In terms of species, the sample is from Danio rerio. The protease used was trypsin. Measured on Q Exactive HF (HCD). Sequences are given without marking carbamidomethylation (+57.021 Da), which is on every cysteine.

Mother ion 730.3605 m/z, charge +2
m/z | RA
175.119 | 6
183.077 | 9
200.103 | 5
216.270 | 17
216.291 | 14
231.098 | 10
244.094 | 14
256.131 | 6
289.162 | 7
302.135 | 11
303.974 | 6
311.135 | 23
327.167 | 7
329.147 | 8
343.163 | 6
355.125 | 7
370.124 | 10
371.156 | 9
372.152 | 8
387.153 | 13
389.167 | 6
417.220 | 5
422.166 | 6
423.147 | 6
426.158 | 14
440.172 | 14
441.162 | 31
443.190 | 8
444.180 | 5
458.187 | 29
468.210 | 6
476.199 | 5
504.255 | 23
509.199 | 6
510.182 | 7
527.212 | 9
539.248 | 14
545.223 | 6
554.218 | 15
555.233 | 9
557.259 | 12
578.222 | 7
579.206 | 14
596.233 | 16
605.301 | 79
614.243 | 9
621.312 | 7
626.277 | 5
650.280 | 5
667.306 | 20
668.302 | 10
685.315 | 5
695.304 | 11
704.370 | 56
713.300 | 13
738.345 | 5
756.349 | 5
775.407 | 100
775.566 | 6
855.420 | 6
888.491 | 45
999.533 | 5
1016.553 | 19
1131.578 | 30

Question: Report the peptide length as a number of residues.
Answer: Its length is 13 residues.

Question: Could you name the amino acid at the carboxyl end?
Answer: That is arginine (R).

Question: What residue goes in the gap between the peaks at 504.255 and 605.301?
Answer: The gap is 101.046, which matches threonine (T), residue mass 101.048.

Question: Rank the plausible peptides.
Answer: EAQDQLAVTSQNR, 0.99

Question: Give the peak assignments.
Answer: 175.119 y1, 183.077 b2-H2O, 200.103 int AQ, 244.094 int QD, 289.162 y2, 311.135 b3-H2O, 329.147 b3, 372.152 int QDQ, 417.220 y3, 426.158 b4-H2O, 443.190 int AQDQ, 504.255 y4, 554.218 b5-H2O, 605.301 y5, 621.312 y11-H2O++, 667.306 b6-H2O, 685.315 b6, 704.370 y6, 738.345 b7-H2O, 756.349 b7, 775.407 y7, 855.420 b8, 888.491 y8, 999.533 y9-NH3, 1016.553 y9, 1131.578 y10

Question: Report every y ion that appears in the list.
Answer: y1, y2, y3, y4, y5, y6, y7, y8, y9 and y10.

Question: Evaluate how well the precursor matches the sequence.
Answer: The theoretical m/z is 730.3604, which gives an error of +0.1 ppm.

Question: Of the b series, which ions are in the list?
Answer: b3, b6, b7 and b8.